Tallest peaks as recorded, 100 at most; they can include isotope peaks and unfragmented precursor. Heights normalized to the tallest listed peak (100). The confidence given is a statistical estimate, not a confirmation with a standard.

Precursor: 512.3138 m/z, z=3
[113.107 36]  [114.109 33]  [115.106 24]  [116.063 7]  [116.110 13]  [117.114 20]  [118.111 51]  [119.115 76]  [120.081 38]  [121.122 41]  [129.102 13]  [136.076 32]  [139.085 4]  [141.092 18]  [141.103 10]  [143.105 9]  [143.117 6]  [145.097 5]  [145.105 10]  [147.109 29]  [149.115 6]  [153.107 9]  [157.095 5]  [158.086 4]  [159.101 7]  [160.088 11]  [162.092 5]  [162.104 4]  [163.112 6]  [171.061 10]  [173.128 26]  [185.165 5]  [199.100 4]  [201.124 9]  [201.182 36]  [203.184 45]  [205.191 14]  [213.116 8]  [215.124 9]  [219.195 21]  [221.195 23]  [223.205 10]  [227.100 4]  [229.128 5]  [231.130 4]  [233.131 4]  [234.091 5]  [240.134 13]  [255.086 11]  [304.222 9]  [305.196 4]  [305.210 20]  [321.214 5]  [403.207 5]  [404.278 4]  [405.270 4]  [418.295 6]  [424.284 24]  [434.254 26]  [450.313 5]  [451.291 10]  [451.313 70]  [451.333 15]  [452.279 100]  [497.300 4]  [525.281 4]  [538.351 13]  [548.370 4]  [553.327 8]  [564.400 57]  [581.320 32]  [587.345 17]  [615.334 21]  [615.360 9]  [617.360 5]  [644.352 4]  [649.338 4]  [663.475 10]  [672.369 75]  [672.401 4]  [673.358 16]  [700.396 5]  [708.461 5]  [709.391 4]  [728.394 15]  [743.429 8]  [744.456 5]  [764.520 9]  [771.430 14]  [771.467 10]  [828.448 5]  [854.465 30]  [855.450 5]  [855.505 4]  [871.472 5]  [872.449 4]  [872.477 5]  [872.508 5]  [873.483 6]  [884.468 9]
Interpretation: (itraq8)-FYGVTVLK(itraq8), good, 90%
Modified residues: an iTRAQ 8-plex tag on the N-terminus and an iTRAQ 8-plex tag on K8; Elemental formula: C60[13C]14H119N15[15N]2O17; Bonds covered: 7 of 7; Organism: Mus musculus; Neutral mass: 1533.920 Da; Order not shown by the fragments: none
Annotated peaks:
ion	m/z
y1	451.313
y2	564.400
y3	663.475
y4	764.520
b1	452.279
b2	615.334
b3	672.369
b4	771.430
b5-H2O	854.465
a1	424.284
a2	587.345
Y immonium	136.076
cleaved tag	305.210
tag reporter	113.107
tag reporter	114.109
tag reporter	115.106
tag reporter	116.110
tag reporter	117.114
tag reporter	118.111
tag reporter	119.115
tag reporter	121.122

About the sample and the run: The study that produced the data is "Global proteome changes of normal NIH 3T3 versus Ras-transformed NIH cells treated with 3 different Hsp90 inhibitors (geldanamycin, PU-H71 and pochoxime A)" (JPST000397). The sample was taken from Mus musculus. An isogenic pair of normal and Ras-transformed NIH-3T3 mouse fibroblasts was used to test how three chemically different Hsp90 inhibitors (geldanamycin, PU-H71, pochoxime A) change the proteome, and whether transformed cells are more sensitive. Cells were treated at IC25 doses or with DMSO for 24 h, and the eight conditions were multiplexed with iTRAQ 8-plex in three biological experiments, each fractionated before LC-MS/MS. Recorded for this sample: material: cultured fibroblast cells; time: 24 h treatment; medium: DMEM with 10% fetal bovine serum; mixed in run: normal NIH-3T3 and Ras-transformed NIH-3T3 cells treated with vehicle (DMSO), geldanamycin, PU-H71 or pochoxime A. Peptides were produced with trypsin as the protease. Instrument | TripleTOF 5600.